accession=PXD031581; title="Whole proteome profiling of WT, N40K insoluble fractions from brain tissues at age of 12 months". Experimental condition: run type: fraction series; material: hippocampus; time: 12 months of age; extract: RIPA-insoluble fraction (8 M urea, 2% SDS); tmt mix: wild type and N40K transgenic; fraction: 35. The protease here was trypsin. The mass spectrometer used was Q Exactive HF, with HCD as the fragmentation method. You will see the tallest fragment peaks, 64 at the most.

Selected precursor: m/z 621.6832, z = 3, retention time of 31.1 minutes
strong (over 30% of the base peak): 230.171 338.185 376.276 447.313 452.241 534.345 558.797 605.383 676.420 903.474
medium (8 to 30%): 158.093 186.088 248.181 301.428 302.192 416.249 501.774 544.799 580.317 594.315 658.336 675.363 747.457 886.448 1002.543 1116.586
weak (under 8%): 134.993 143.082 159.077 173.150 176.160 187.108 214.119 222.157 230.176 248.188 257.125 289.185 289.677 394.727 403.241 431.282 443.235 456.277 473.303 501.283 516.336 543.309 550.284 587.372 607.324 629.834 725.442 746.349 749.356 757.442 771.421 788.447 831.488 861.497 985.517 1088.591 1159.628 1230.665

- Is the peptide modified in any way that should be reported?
  Yep: a TMT 6/10/11-plex tag on the N-terminus and a TMT 6/10/11-plex tag on K14.

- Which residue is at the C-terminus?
  Lysine [K].

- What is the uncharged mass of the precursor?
  1862.028 Da, the result of (m/z minus 1.00728) times 3.

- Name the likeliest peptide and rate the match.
  [+229.1629]-SRSDIDVNAAASAK[+229.1629]
Certainty: very strong
Next best: none close

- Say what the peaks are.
  * 452.241 = b_6²⁺
* 534.345 = y_3
* 230.171 = tag ion
* 605.383 = y_4
* 558.797 = b_8²⁺
* 338.185 = b_4²⁺
* 376.276 = y_1
* 447.313 = y_2
* 903.474 = b_6
* 676.420 = y_5
* 886.448 = b_6-NH3
* 658.336 = b_4-NH3
* 747.457 = y_6
* 675.363 = b_4
* 501.774 = b_7²⁺
* 594.315 = b_9²⁺
* 1116.586 = b_8
* 158.093 = int NA-CO
* 186.088 = int NA
* 1002.543 = b_7
* 214.119 = int VN
* 143.082 = int AA
* 771.421 = b_5-NH3
* 861.497 = y_7
* 550.284 = b_8-NH3²⁺
* 629.834 = b_10²⁺
* 788.447 = b_5
* 394.727 = b_5²⁺
* 257.125 = int NAA
* 159.077 = int AS
* 587.372 = y_4-H2O
* 543.309 = b_3-NH3
* 456.277 = b_2-NH3
* 985.517 = b_7-NH3
* 1088.591 = a_8
* 443.235 = b_6-H2O²⁺
* 473.303 = b_2
* 516.336 = y_3-H2O

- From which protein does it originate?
  CLIP-associating protein 1 (Clasp1, Q80TV8), residues 598 to 611.

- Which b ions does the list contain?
  b2, b4, b5, b6, b7, b8, b9 and b10.

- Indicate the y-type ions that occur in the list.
  y1, y2, y3, y4, y5, y6 and y7.